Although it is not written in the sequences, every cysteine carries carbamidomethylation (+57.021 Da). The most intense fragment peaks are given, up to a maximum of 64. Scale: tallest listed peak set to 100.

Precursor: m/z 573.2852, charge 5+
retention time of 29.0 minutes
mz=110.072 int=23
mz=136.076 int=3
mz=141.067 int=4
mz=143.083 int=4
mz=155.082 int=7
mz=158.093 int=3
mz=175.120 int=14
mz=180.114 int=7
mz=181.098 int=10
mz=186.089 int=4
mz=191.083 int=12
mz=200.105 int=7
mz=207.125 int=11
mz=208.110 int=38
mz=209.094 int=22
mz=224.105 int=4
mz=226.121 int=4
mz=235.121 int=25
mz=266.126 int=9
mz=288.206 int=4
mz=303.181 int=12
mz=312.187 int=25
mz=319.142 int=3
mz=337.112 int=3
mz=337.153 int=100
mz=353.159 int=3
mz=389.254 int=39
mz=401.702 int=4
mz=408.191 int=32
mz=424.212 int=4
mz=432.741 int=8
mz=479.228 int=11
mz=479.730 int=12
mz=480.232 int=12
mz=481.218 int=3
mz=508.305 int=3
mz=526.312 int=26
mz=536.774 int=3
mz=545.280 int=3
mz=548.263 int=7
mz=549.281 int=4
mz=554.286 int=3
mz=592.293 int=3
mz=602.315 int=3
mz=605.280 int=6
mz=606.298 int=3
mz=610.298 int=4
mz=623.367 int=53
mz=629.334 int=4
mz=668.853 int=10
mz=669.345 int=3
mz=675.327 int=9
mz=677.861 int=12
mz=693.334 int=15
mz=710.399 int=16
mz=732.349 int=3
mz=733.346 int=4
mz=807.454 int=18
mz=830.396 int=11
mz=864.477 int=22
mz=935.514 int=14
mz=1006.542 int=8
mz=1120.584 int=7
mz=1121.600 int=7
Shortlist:
#1 QPQAAAGSHQLSM[+15.9949]GQPHNAAGPSPHTLR (near certain, 99%)
Modified residues: oxidation on M13 | Formula: C119H188N42O39S | Monoisotopic mass: 2861.3740 Da | Mass error: +5.5 ppm | Share of listed intensity explained: 85% | Bonds covered: 14 of 27 | Protein match: Rho GTPase-activating protein 17 (ARHGAP17, Q68EM7) | Position in protein: 603-630
Interpreted peaks: 175.12 = y1 | 288.21 = y2 | 389.25 = y3 | 526.31 = y4 | 623.37 = y5 | 312.19 = y5(2+) | 710.40 = y6 | 807.45 = y7 | 864.48 = y8 | 432.74 = y8(2+) | 935.51 = y9 | 1006.54 = y10 | 629.33 = y12(2+) | 677.86 = y13(2+) | 226.12 = b2 | 545.28 = b11(2+) | 158.09 = y1-NH3 | 508.31 = y4-H2O | 303.18 = y5-H2O(2+) | 668.85 = y13-H2O(2+) | 669.35 = y13-NH3(2+) | 208.11 = b2-H2O | 209.09 = b2-NH3 | 337.15 = b3-NH3 | 408.19 = b4-NH3 | 479.23 = b5-NH3 | 549.28 = b6-H2O | 693.33 = b8-H2O | 830.40 = b9-H2O | 479.73 = b10-H2O(2+) | 143.08 = AA internal | 155.08 = GP internal | 186.09 = GQ internal | 200.11 = QA internal | 207.13 = PH-CO internal | 235.12 = PH internal | 266.13 = HQ internal | 353.16 = SHQ internal | 548.26 = PHNAAG internal | 110.07 = imm H | 480.23 = b10-H2O(2+)+i

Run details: The sample under study is from Homo sapiens. Which fragmentation method? HCD.